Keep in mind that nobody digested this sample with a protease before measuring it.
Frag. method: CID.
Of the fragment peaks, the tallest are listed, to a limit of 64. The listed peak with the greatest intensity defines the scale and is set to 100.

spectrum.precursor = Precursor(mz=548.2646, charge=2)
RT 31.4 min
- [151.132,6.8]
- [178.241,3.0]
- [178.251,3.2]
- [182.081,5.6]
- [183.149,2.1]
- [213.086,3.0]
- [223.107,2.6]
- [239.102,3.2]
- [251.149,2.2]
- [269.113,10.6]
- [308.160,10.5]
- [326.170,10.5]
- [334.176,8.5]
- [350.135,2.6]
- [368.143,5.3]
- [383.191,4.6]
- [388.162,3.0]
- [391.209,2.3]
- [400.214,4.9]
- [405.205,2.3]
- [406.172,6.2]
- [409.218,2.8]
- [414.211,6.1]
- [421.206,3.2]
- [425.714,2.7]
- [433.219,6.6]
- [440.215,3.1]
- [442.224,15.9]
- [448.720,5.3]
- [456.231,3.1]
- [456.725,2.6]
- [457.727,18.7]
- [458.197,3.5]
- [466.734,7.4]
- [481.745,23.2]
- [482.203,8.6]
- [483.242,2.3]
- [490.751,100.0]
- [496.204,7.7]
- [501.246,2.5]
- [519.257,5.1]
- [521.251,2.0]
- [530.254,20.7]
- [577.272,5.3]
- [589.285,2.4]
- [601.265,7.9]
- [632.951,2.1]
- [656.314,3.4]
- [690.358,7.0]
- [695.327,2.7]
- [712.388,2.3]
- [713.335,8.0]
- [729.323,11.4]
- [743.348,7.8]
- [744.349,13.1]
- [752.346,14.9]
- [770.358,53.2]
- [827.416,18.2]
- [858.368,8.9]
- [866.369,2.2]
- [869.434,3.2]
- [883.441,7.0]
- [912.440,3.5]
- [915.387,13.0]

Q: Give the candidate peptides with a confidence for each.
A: DPIGGHIHSY, 0.99

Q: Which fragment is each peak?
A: 182.081: y(1), 213.086: b(2), 251.149: internal-HI, 269.113: y(2), 308.160: b(3)-H2O, 326.170: b(3), 383.191: b(4), 388.162: y(3)-H2O, 405.205: b(8)-H2O^2+, 406.172: y(3), 414.211: b(8)^2+, 433.219: y(8)-H2O^2+, 440.215: b(5), 442.224: y(8)^2+, 448.720: b(9)-H2O^2+, 457.727: b(9)^2+, 481.745: y(9)-H2O^2+, 490.751: y(9)^2+, 501.246: y(4)-H2O, 519.257: y(4), 577.272: b(6), 656.314: y(5), 690.358: b(7), 695.327: y(6)-H2O, 713.335: y(6), 752.346: y(7)-H2O, 770.358: y(7), 827.416: b(8), 883.441: y(8)
Likely also present: QPM[+15.9949]EVQEGY (2+), giving 239.102: y(2), 368.143: y(3), 496.204: y(4), 601.265: b(5), 729.323: b(6), 858.368: b(7), 915.387: b(8)